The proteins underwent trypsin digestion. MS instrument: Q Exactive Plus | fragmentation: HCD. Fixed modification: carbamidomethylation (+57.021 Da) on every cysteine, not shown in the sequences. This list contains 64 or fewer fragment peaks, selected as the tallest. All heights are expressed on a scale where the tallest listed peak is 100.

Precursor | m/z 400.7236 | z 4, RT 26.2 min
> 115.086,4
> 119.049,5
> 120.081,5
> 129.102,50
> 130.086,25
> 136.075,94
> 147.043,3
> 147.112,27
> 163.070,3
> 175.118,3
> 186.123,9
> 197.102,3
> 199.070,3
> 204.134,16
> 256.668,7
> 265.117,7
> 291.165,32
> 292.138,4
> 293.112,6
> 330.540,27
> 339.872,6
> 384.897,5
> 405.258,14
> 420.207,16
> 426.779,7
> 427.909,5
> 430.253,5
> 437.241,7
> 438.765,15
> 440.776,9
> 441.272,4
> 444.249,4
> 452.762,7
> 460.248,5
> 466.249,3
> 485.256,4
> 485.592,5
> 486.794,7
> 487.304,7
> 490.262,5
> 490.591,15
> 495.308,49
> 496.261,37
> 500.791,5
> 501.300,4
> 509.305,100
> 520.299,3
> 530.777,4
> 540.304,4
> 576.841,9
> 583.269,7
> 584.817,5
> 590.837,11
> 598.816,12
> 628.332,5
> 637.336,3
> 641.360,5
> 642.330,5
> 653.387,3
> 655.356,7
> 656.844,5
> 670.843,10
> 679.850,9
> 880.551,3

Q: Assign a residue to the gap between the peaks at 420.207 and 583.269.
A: The distance between the peaks is 163.062, which fits the residue mass of tyrosine (Y), 163.063.

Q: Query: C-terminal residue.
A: Residue: lysine (K).

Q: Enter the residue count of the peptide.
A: Residue count: 14.

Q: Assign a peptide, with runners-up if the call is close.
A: IGRNVLRAHYESGK, 99%

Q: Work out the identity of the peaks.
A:
- b9(2+), 509.31
- Imm-Y, 136.08
- y1-18, 129.10
- y13(3+), 496.26
- y3, 291.17
- y1, 147.11
- y1-17, 130.09
- y2, 204.13
- y4, 420.21
- b7(2+), 405.26
- b10(2+), 590.84
- y2-18, 186.12
- b8(2+), 440.78
- YE-28 internal, 265.12
- b11(3+), 437.24
- b11(2+), 655.36
- y5, 583.27
- b9(3+), 339.87
- YE internal, 293.11
- y11-18(2+), 628.33
- b9-17(2+), 500.79
- b13(3+)+i, 485.59
- y5(2+), 292.14
- y9(2+), 530.78
- b13(3+), 485.26
- b8, 880.55
- b12(3+), 466.25
- y11(2+), 637.34

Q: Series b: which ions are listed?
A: b7, b8, b9, b10, b11, b12 and b13.

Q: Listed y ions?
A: y1, y2, y3, y4, y5, y9, y11 and y13.

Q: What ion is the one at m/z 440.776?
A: The ion at m/z 440.776 is b8(2+), corresponding to the first 8 residues (IGRNVLRA), charge 2+.

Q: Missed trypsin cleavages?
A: Yes: after R3 and R7 (2 in all).